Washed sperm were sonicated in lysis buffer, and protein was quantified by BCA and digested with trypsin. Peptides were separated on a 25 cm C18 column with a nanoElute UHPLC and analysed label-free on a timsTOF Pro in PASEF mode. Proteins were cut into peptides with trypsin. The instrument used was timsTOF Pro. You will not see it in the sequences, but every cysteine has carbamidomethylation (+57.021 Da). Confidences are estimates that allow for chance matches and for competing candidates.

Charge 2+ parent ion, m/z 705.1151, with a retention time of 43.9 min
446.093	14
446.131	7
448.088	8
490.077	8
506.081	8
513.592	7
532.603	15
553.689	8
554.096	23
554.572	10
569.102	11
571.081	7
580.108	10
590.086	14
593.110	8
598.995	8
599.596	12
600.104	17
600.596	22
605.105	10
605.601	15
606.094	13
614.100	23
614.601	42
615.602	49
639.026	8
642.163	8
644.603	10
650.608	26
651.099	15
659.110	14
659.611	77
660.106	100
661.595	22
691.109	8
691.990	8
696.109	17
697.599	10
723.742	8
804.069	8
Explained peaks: no assignments
Call: unassigned
Precursor neutral mass: 1408.216 Da